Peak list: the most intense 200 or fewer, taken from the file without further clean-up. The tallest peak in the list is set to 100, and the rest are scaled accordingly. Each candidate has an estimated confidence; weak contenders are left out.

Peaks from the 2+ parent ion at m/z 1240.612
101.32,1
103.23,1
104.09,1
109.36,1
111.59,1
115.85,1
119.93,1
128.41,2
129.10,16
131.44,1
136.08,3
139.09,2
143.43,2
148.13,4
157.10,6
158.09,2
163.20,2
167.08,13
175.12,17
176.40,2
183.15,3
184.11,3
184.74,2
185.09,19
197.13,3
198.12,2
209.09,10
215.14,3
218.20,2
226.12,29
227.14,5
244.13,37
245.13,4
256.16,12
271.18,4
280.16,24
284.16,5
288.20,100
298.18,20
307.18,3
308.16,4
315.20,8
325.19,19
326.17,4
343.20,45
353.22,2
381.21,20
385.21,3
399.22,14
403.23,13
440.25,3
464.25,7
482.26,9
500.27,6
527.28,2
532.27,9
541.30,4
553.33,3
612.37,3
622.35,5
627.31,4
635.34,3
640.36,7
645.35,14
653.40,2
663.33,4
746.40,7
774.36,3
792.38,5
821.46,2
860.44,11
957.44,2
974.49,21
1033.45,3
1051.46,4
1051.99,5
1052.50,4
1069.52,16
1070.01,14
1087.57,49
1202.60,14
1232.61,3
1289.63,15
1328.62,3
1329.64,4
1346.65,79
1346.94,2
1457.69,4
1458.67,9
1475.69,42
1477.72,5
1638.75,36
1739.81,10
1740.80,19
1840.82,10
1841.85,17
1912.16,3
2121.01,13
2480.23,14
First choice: DKVPSLTTYEGSDLNNTLEDLR
Match confidence: 0.99
Close rivals: nothing close
Mods: none | Bonds covered: 19 of 21 | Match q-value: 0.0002
Identified fragments: immonium Y (136.08) | int(PS-CO) (157.10) | y1-NH3 (158.09) | int(PS-H2O) (167.08) | y1 (175.12) | int(PS) (185.09) | int(VP) (197.13) | int(LT) (215.14) | b2-H2O (226.12) | b2 (244.13) | b2 13C (245.13) | y2-NH3 (271.18) | int(PSL-H2O) (280.16) | int(VPS) (284.16) | y2 (288.20) | int(PSL) (298.18) | a3 (315.20) | b3-H2O (325.19) | b3-NH3 (326.17) | b3 (343.20) | int(PSLT) (399.22) | y3 (403.23) | b4 (440.25) | int(PSLTT) (500.27) | b5 (527.28) | y4 (532.27) | a6 (612.37) | b6-H2O (622.35) | b6 (640.36) | int(PSLTTY) (663.33) | y6 (746.40) | y7 (860.44) | y8 (974.49) | y19++ (1069.52) | y9 (1087.57) | y10 (1202.60) | y11 (1289.63) | y12 (1346.65) | y13-H2O (1457.69) | y13-NH3 (1458.67) | y13 (1475.69) | y14 (1638.75) | y15 (1739.81) | y19-NH3 (2121.01)

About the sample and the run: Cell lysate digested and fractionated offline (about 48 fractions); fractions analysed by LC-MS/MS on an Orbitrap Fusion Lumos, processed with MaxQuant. Protease used: trypsin. Tandem mass spectra were obtained on Orbitrap Fusion Lumos.